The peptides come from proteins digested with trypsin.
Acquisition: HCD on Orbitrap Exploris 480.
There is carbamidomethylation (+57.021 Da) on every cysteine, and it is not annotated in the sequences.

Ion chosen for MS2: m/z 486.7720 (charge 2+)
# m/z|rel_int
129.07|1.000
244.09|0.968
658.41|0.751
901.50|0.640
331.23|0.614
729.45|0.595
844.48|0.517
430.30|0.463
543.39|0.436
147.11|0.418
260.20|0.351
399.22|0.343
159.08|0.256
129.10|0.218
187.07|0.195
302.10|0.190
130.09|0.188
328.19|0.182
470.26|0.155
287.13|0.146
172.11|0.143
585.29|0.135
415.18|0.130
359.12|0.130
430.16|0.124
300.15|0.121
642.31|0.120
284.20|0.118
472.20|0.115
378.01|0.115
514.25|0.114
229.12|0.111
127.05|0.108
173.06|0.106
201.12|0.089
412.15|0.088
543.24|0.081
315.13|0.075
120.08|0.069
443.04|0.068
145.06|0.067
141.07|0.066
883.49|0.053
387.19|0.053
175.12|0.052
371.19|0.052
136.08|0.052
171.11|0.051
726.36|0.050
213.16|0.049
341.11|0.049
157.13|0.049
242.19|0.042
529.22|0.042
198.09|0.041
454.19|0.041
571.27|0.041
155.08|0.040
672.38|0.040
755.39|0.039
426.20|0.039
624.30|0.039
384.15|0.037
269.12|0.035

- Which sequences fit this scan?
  {"AGDADIVALK": "99%"}

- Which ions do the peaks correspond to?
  {"129.07": "b2", "129.10": "y1-H2O", "130.09": "y1-NH3", "145.06": "internal GD-CO", "147.11": "y1", "159.08": "internal DA-CO", "171.11": "internal VA", "173.06": "internal GD", "187.07": "internal DA", "201.12": "internal DI-CO", "213.16": "internal IV", "229.12": "internal DI", "242.19": "y2-H2O", "244.09": "b3", "260.20": "y2", "284.20": "internal IVA", "287.13": "a4", "300.15": "internal ADI", "302.10": "internal DAD", "315.13": "b4", "328.19": "internal DIV", "331.23": "y3", "359.12": "internal GDAD", "399.22": "internal ADIV", "412.15": "b5-H2O", "415.18": "internal DADI", "430.16": "b5", "430.30": "y4", "543.24": "b6", "543.39": "y5", "624.30": "b7-H2O", "642.31": "b7", "658.41": "y6", "729.45": "y7", "844.48": "y8", "883.49": "y9-H2O", "901.50": "y9"}

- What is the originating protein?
  Aspartic proteinase A2 (HID58_060271, A0ABQ7ZV87, Brassica napus), residues 69 to 78; the same sequence is also encoded elsewhere (other genes: 3).

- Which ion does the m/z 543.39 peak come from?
  It is y5 at m/z 543.39: the last 5 residues (IVALK), charge 1+.